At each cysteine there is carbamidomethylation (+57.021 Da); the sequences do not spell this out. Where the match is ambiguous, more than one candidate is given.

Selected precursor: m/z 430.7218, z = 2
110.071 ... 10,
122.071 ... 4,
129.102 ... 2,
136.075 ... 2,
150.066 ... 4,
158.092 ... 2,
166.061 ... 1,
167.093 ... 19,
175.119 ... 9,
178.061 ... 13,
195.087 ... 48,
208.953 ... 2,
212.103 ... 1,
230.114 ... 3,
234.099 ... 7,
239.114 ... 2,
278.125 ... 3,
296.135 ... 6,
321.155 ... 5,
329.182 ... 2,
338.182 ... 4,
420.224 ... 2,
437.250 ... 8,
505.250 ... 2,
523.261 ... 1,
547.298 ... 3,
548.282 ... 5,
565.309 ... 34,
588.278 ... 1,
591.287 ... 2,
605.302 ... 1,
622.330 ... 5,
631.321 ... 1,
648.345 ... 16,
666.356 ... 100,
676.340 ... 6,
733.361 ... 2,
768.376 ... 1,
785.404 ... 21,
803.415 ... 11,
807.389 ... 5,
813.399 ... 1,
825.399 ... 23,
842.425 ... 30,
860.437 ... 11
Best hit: GHTQVYR, confident
Calculated mass: 859.4300 Da
Bond coverage: 6 of 6
Measured neutral mass: 859.429 Da
Residues the ladder does not order: none
Peak assignments: y1 (175.119), y2 (338.182), y3 (437.250), y4 (565.309), y5 (666.356), y6 (803.415), b2 (195.087), b3 (296.135), b5 (523.261), y1-NH3 (158.092), y2-NH3 (321.155), y3-NH3 (420.224), y4-H2O (547.298), y4-NH3 (548.282), y5-H2O (648.345), y6-H2O (785.404), b3-H2O (278.125), b5-H2O (505.250), a2 (167.093), parent (860.437), internal TQ-H2O (212.103), internal TQ (230.114), internal HT (239.114), internal TQV (329.182), immonium H (110.071), immonium Y (136.075)

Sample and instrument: Cleaved with trypsin. Note that the instrument was Orbitrap Exploris 480.